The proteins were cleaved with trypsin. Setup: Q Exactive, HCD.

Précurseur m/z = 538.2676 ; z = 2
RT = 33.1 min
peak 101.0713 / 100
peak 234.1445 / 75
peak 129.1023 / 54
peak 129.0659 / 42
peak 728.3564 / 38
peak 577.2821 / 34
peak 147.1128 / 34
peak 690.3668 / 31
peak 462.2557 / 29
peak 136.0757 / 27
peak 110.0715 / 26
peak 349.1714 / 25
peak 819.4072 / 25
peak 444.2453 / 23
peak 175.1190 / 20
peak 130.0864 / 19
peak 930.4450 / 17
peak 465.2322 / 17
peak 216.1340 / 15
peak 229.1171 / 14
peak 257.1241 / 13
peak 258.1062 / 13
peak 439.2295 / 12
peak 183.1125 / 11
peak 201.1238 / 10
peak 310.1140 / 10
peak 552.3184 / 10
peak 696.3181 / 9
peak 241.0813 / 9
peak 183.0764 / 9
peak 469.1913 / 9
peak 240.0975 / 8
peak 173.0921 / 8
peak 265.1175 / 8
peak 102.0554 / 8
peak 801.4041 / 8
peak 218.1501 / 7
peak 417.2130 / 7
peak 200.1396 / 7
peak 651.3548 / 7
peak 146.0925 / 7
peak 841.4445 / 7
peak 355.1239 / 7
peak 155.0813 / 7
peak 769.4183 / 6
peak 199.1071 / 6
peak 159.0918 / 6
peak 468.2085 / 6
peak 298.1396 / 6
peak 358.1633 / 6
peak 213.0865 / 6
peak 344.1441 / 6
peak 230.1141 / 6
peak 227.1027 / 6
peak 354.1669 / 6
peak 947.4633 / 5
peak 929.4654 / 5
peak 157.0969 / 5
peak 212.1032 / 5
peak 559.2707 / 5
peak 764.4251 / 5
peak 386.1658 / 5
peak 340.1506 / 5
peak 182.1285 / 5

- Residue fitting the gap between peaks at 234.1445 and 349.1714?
  They sit 115.0269 apart, and that matches aspartate (D) (residue mass 115.0269).

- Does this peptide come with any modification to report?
  No, none.

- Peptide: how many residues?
  10 residues in total.

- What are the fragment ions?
  101.0713 a2, 102.0554 imm(E), 129.0659 b2, 129.1023 y1-H2O, 130.0864 y1-NH3, 147.1128 y1, 201.1238 int(LD-CO), 216.1340 y2-H2O, 229.1171 int(LD), 230.1141 int(QE-CO), 234.1445 y2, 240.0975 b3-NH3, 257.1241 b3, 258.1062 int(QE), 340.1506 int(ELD-H2O), 344.1441 int(DLD), 349.1714 y3, 358.1633 int(ELD), 386.1658 b4, 444.2453 y4-H2O, 462.2557 y4, 465.2322 y8-H2O^2, 559.2707 y5-H2O, 577.2821 y5, 690.3668 y6, 801.4041 y7-H2O, 819.4072 y7, 930.4450 y8-NH3, 947.4633 y8

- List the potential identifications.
  - GAQELDLDSK | near certain

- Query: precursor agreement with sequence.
  Theoretical m/z 538.2669; mass error +1.2 ppm.

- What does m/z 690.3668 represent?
  The annotation at m/z 690.3668 is y6, which stands for the last 6 residues (LDLDSK), charge 1+.

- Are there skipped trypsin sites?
  None.

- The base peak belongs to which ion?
  m/z 101.0713 is identified as a2, representing the first 2 residues (GA), charge 1+, minus CO.